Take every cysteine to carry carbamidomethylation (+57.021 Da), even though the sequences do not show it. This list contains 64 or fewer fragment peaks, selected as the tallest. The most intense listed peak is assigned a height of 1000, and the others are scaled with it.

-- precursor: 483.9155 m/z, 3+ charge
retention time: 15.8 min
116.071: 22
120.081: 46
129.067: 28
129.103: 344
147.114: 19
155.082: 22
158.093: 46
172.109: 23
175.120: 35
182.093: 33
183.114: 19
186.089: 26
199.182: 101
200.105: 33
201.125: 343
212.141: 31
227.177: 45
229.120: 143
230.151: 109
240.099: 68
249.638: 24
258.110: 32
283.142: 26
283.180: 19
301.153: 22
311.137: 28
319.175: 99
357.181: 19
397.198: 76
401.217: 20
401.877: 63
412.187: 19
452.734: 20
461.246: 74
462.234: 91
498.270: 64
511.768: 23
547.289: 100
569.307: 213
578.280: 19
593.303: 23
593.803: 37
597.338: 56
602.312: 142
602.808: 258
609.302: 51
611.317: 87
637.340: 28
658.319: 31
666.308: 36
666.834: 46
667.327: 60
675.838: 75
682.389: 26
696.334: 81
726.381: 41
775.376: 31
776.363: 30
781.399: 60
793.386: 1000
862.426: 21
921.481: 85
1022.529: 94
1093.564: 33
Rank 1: VEQATKPSFE[+14.0157]SGR (probable)
Modified residues: methylation on E10
Chemical formula: C62H100N18O22
Precursor mass error: -0.9 ppm
Bond coverage: 11 of 12
Protein match: RNA-binding motif protein, X chromosome (RBMX, P38159)
Location: 81-93
Taxon: Homo sapiens
Observed mass: 1448.725 Da
Assigned peaks: [(175.12, "y1"), (319.18, "y3"), (462.23, "y4"), (609.30, "y5"), (696.33, "y6"), (793.39, "y7"), (397.20, "y7^2"), (921.48, "y8"), (461.25, "y8^2"), (1022.53, "y9"), (511.77, "y9^2"), (1093.56, "y10"), (547.29, "y10^2"), (611.32, "y11^2"), (675.84, "y12^2"), (229.12, "b2"), (357.18, "b3"), (158.09, "y1-17"), (775.38, "y7-18"), (776.36, "y7-17"), (452.73, "y8-17^2"), (602.31, "y11-18^2"), (602.81, "y11-17^2"), (666.83, "y12-18^2"), (667.33, "y12-17^2"), (201.13, "a2"), (172.11, "int QA-28"), (200.11, "int QA"), (212.14, "int TK-18"), (230.15, "int TK"), (240.10, "int EQ-18"), (258.11, "int EQ"), (283.14, "int QAT-18"), (301.15, "int QAT"), (120.08, "immonium F")]

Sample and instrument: In terms of species, the sample is from Homo sapiens. Recorded for this sample: strain: RPMI8226; material: myeloma cell line immunoprecipitate; genotype: transfected with HA-EZH2 plasmid; treatment: anti-HA immunoprecipitation (bait HA-EZH2); extract: anti-HA immunoprecipitate, SDS-PAGE gel band, trypsin digest. Digestion protease: trypsin. Acquired on LTQ Orbitrap with HCD.